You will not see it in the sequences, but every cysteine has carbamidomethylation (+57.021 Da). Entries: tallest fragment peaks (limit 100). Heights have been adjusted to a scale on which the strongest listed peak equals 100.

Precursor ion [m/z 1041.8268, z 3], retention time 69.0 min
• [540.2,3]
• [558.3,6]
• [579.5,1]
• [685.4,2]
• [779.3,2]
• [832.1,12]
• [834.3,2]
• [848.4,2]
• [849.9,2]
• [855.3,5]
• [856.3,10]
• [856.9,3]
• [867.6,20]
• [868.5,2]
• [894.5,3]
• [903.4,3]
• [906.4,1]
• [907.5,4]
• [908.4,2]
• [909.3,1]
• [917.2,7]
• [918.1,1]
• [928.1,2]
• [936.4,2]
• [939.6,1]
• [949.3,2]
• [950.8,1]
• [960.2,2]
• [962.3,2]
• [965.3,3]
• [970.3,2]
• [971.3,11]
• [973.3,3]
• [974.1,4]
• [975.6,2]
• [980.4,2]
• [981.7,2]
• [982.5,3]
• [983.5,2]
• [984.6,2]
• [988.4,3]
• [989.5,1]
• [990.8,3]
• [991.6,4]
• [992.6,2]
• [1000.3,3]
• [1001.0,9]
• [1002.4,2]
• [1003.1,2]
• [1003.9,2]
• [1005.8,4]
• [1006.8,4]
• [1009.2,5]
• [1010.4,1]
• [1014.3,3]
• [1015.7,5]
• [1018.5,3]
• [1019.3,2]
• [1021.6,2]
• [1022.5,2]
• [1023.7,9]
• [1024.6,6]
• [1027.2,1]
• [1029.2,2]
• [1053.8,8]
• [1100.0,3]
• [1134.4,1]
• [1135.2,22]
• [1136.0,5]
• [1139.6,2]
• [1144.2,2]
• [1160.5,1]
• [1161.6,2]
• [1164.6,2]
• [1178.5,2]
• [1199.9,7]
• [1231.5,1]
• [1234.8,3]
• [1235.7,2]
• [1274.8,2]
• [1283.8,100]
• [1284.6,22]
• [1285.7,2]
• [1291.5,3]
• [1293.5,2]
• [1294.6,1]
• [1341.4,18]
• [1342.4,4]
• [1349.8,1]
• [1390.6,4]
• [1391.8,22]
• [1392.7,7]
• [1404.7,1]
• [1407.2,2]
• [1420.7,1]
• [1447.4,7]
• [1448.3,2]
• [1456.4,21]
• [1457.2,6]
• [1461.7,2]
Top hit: VIETDPAEYCIVAPDTEIFCDGEPVKR (99%)
Modified residues: only the fixed ones
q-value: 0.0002
Precursor neutral mass: 3122.459 Da
Marked peaks:
| m/z | ion |
|---|---|
| 558.3 | b5 |
| 832.1 | y14^2+ |
| 855.3 | b8 |
| 856.3 | y22^3+ |
| 867.6 | y15^2+ |
| 917.2 | y16^2+ |
| 971.3 | y25^3+ |
| 1018.5 | b9 |
| 1019.3 | b9 iso1 |
| 1053.8 | y18^2+ |
| 1135.2 | y19^2+ |
| 1178.5 | b10 |
| 1283.8 | y22^2+ |
| 1291.5 | b11 |
| 1341.4 | y23^2+ |
| 1390.6 | b12 |
| 1391.8 | y24^2+ |
| 1456.4 | y25^2+ |

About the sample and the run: Proteolytic enzyme: trypsin. Acquired with CID fragmentation. Fragment masses are of low resolution, good to about 0.5 m/z.